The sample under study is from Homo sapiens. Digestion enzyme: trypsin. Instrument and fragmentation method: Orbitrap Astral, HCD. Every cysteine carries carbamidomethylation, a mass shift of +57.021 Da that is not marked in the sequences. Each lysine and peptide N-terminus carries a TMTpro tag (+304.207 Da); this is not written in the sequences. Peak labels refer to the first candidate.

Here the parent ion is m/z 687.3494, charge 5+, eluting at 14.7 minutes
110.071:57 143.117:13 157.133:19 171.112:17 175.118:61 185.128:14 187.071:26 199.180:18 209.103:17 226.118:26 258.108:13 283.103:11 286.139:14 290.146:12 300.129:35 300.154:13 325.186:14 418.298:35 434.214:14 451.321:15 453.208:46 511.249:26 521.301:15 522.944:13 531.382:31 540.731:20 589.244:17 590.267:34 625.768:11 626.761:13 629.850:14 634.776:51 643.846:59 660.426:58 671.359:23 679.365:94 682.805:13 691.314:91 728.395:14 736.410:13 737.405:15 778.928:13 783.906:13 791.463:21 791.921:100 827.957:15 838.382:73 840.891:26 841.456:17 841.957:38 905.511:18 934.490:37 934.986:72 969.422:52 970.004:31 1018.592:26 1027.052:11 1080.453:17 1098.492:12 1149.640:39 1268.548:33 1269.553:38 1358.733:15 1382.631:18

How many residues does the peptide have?
27 residues long.

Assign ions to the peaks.
m/z 110.071: imm H
m/z 143.117: internal VA-CO
m/z 157.133: internal AI-CO
m/z 171.112: internal VA
m/z 175.118: y1
m/z 185.128: internal AI
m/z 187.071: internal AD
m/z 209.103: internal HA
m/z 226.118: internal PQ
m/z 258.108: internal ADA
m/z 286.139: internal VAD
m/z 290.146: y2
m/z 300.129: internal GNQ
m/z 300.154: internal DAI
m/z 325.186: internal PQV
m/z 418.298: b1
m/z 434.214: internal HAPQ
m/z 453.208: y3
m/z 511.249: internal PQVAD
m/z 531.382: b2
m/z 540.731: y8-NH3 2+
m/z 590.267: y4
m/z 625.768: y10-H2O 2+
m/z 634.776: y10 2+
m/z 643.846: b8 2+
m/z 660.426: b3
m/z 679.365: b9 2+
m/z 682.805: y11-NH3 2+
m/z 691.314: y5
m/z 791.463: b4
m/z 791.921: b11 2+
m/z 838.382: y6
m/z 840.891: y14 2+
m/z 841.456: b12 2+
m/z 905.511: b5
m/z 934.490: b14 2+
m/z 934.986: b14 2+ 13C
m/z 969.422: y7
m/z 970.004: b15 2+
m/z 1018.592: b6
m/z 1080.453: y8-NH3
m/z 1149.640: b7
m/z 1268.548: y10
m/z 1269.553: y10 13C

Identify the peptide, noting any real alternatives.
LLEMNLMHAPQVADAILGNQMFTHYDR - 99%

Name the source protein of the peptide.
Clathrin heavy chain 1 (CLTC, Q00610), residues 584 to 610.

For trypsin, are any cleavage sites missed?
Missed cleavages: none.